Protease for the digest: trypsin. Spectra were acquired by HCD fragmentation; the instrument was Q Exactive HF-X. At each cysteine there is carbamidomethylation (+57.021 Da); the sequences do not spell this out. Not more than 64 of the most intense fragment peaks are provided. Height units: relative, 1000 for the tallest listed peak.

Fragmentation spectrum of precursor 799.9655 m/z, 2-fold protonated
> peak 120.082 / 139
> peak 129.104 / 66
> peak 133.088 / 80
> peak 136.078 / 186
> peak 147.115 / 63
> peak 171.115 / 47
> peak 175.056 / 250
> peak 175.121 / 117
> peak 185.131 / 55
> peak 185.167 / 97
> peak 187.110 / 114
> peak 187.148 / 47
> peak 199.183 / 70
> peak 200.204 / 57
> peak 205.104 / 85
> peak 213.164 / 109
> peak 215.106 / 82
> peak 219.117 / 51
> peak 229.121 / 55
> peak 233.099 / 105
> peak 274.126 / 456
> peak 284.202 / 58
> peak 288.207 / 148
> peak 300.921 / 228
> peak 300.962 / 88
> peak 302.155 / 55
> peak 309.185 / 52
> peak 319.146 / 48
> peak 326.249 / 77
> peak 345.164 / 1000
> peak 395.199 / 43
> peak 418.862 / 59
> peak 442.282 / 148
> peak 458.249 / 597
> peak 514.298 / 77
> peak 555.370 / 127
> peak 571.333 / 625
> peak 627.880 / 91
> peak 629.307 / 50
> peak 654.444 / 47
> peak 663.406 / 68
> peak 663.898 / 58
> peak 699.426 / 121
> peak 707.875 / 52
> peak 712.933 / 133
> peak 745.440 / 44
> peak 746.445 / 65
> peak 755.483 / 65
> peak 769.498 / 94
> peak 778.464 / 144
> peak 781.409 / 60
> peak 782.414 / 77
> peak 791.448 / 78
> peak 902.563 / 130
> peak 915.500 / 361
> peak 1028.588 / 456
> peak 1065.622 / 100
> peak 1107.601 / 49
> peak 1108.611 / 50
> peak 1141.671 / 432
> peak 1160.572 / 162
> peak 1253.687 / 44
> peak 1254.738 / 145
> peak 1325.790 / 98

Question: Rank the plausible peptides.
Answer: [Carbamyl]-MVAILLDTKGPEIR
Chance of being right: 90%

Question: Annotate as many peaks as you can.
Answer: 171.115 is internal-VA, 175.056 is b1, 175.121 is y1, 185.131 is internal-AI, 229.121 is internal-LD, 274.126 is b2, 284.202 is internal-VAI, 288.207 is y2, 345.164 is b3, 458.249 is b4, 514.298 is y4, 571.333 is b5, 627.880 is y11^2+, 663.406 is y12^2+, 699.426 is y6, 712.933 is y13^2+, 791.448 is precursor-NH3^2+, 915.500 is y8, 1028.588 is b9, 1141.671 is y10, 1254.738 is y11, 1325.790 is y12

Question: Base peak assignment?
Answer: The peak at m/z 345.164 comes from b3, that is, the first 3 residues (MVA), charge 1+.

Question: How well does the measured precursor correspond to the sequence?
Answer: By calculation the m/z is 799.9504, which means an error of +18.9 ppm.

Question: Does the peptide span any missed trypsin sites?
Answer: Missed cleavage count: 1; located after K9.

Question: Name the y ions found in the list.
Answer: y1, y2, y4, y6, y8, y10, y11, y12 and y13.